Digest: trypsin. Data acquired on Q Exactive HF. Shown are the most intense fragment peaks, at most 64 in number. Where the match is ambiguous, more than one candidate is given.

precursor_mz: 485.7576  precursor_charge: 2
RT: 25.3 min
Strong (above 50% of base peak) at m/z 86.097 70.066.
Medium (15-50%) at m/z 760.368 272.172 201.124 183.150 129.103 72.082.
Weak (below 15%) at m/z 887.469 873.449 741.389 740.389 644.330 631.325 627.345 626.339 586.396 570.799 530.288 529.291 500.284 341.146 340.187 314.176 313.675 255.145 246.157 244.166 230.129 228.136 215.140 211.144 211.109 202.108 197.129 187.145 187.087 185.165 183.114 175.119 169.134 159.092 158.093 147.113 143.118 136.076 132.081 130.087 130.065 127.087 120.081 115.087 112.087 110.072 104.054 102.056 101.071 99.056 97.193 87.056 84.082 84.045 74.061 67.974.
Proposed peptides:
1) PLEMVEPR [99%]
Elemental formula: C42H71N11O13S
Mass error: +5.4 ppm
Cleavages seen: 6 of 7
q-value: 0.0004
Order taken from the database: V5-E6
Peak annotations: y1 +R (175.119) | y2 +P (272.172) | y4 +VE (500.284) | y5 +M (631.325) | y6 +E (760.368) | y7 +L (873.449) | b2 +PL (211.144) | b3 +E (340.187) | y1-17 (158.093) | y2-17 (255.145) | a2 (183.150) | immonium P (70.066) | immonium V (72.082) | immonium E-18 (84.045) | immonium L/I (86.097) | immonium E (102.056) | immonium M (104.054) | immonium R-17 (112.087)